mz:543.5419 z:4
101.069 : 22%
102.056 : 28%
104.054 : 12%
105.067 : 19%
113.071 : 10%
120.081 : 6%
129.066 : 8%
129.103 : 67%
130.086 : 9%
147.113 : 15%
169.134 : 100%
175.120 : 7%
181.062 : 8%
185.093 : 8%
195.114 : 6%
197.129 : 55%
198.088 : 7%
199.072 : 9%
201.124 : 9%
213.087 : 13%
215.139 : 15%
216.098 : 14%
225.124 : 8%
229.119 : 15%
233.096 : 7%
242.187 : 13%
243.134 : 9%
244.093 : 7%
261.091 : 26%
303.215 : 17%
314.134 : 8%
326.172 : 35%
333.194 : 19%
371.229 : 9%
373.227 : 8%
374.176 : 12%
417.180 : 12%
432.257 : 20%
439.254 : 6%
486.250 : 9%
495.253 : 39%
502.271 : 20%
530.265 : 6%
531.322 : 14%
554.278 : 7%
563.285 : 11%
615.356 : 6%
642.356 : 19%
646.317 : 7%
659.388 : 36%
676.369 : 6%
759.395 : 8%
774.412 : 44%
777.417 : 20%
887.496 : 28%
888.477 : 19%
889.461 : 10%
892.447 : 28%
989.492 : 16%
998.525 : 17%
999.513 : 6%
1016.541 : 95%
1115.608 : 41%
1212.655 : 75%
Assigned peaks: 147.113 y1 | 303.215 y2 | 432.257 y3 | 531.322 y4 | 659.388 y5 | 774.412 y6 | 887.496 y7 | 1016.541 y8 | 1115.608 y9 | 1212.655 y10 | 242.187 b2 | 373.227 b3 | 502.271 b4 | 615.356 b5 | 129.103 y1-H2O | 130.086 y1-NH3 | 642.356 y5-NH3 | 998.525 y8-H2O | 999.513 y8-NH3 | 326.172 int(PVE) | 374.176 int(MEI) | 439.254 int(PVEL) | 102.056 E immonium | 104.054 M immonium
Top hit: LKMEIESQPVELDQVERK [99%]
Mods: none
Formula: C93H159N25O32S
Monoisotopic mass: 2170.1304 Da
Mass error: +3.7 ppm
Bond coverage: 14 of 17
Order taken from the database: L1-K2, E6-Q8

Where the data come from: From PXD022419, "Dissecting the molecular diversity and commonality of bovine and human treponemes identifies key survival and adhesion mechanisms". Sample details: material: cell pellet. The proteins were cleaved with trypsin. The spectra were recorded on Q Exactive.